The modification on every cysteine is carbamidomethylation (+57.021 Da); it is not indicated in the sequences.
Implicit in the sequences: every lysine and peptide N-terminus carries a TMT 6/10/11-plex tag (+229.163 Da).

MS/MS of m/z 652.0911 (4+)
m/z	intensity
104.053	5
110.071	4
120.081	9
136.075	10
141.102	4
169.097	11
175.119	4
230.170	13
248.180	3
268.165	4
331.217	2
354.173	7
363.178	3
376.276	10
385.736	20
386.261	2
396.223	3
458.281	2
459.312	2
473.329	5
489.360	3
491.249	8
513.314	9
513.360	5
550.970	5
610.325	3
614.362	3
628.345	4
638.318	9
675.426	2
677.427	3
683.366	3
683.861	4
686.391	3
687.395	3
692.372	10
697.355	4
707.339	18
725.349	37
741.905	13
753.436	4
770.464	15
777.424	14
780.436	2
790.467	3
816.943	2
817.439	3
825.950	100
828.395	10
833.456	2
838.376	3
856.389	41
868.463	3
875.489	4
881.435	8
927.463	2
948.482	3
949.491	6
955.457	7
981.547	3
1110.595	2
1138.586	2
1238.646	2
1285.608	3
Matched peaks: 175.119 is y1, 513.314 is y4, 770.464 is y6, 385.736 is y6 2+, 628.345 is y10 2+, 692.372 is y11 2+, 741.905 is y12 2+, 777.424 is y13 2+, 825.950 is y14 2+, 550.970 is y14 3+, 875.489 is y15 2+, 331.217 is b1, 491.249 is b2, 638.318 is b3, 725.349 is b4, 856.389 is b5, 955.457 is b6, 753.436 is y6-NH3, 868.463 is y7-NH3, 981.547 is y8-NH3, 1110.595 is y9-NH3, 1238.646 is y10-NH3, 683.366 is y11-H2O 2+, 683.861 is y11-NH3 2+, 816.943 is y14-H2O 2+, 817.439 is y14-NH3 2+, 707.339 is b4-H2O, 838.376 is b5-H2O, 610.325 is a3, 697.355 is a4, 828.395 is a5, 927.463 is a6, 141.102 is int PA-CO, 169.097 is int PA, 268.165 is int VPA, 396.223 is int PAVQ, 104.053 is Imm-M, 120.081 is Imm-F, 230.170 is intact tag
Peptide matches:
* TCFSMVPAVQQELDTRPQLR (almost certain, 99%)
Mods: only the fixed ones | Chemical formula: C109[13C]4H186N31[15N]O34S2 | Calculated mass: 2604.3355 Da | Precursor error: -0.1 ppm | Intensity explained: 81%

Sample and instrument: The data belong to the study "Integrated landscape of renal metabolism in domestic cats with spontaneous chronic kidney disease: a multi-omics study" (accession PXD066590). Species of origin: Felis catus. Sample conditions: material: kidney medulla. The proteins had been digested by trypsin. Which instrument? Orbitrap Fusion Lumos.